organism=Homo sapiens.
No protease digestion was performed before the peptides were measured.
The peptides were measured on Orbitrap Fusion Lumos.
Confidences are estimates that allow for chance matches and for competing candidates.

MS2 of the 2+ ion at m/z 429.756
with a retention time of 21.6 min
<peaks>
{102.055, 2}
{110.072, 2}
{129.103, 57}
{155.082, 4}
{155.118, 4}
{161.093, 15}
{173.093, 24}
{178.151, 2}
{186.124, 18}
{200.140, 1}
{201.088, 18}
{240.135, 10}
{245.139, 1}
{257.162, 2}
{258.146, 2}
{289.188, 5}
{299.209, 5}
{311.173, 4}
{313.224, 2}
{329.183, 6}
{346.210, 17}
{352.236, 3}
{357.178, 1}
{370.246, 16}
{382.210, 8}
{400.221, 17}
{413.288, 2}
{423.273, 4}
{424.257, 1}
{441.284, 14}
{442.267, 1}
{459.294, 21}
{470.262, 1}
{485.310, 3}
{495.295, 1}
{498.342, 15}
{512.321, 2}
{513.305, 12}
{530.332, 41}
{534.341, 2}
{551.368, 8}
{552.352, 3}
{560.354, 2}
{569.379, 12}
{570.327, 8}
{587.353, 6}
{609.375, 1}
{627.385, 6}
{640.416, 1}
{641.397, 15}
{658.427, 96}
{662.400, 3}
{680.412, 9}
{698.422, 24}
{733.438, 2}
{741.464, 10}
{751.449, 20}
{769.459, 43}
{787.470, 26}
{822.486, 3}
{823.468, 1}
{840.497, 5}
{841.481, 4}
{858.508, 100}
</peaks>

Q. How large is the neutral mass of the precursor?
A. 857.497 Da, found by subtracting 1.00728 from the m/z and multiplying the difference by 2.

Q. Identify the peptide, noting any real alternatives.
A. AEKALGKAA (0.99)

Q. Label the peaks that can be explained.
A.
161.09: y2
289.19: y3
346.21: y4
459.29: y5
530.33: y6
658.43: y7
787.47: y8
201.09: b2
329.18: b3
400.22: b4
513.31: b5
570.33: b6
698.42: b7
769.46: b8
442.27: y5-NH3
641.40: y7-NH3
311.17: b3-H2O
382.21: b4-H2O
495.30: b5-H2O
680.41: b7-H2O
751.45: b8-H2O
173.09: a2
485.31: a5
741.46: a8
858.51: precursor
186.12: int(GK)
200.14: int(KA)
240.14: int(EK-H2O)
257.16: int(GKA)
258.15: int(EK)
299.21: int(LGK)
313.22: int(KAL)
370.25: int(KALG)
102.06: immonium E

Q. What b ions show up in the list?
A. b2, b3, b4, b5, b6, b7 and b8.